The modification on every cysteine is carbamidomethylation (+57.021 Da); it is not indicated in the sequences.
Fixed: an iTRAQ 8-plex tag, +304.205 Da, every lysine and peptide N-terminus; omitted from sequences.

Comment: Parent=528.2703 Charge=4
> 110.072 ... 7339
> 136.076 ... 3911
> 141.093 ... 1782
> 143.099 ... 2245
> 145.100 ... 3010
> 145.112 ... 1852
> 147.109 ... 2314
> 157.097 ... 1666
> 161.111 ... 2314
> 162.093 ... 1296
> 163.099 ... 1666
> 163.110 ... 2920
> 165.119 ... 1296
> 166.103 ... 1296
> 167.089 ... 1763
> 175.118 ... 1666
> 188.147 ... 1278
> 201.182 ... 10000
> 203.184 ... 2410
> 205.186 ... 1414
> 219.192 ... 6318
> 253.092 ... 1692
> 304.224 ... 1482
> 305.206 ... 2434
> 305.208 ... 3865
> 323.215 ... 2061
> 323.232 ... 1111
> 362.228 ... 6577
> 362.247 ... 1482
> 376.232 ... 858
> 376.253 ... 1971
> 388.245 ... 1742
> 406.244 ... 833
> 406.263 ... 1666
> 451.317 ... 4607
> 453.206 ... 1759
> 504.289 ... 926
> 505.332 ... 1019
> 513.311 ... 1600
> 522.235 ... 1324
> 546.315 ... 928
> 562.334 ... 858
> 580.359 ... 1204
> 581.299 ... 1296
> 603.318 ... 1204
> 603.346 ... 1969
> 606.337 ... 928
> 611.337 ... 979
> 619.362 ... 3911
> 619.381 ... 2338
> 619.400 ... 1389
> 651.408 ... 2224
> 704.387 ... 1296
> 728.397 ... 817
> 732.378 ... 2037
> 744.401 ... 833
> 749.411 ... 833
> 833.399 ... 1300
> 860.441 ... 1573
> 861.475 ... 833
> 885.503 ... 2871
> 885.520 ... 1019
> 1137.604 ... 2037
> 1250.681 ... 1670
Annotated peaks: 451.317 [y1 +K], 885.503 [y4 +YRD], 1137.604 [y6 +HD], 1250.681 [y7 +I], 362.228 [b1 +G], 546.315 [b3 +PS], 603.346 [b4 +G], 732.378 [b5 +E], 860.441 [b6 +Q], 704.387 [a5], 110.072 [immonium H], 136.076 [immonium Y]
Sequences that fit:
#1 GPSGEQIHDYRDK [99%]
Chemical formula: C77[13C]14H144N26[15N]2O29; Theoretical neutral mass: 2109.1064 Da; Intensity explained: 27%; Bond coverage: 8 of 12; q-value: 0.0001; Measured neutral mass: 2109.052 Da

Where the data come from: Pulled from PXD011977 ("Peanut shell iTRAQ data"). Source species: Arachis hypogaea. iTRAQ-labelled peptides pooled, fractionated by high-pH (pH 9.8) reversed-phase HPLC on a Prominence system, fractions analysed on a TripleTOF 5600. Experimental condition: run type: fraction series; material: shell; extract: high-pH reversed-phase peptide fraction; itraq channels: mixed treatment conditions. The digestion used trypsin. Data acquired on TripleTOF 5600.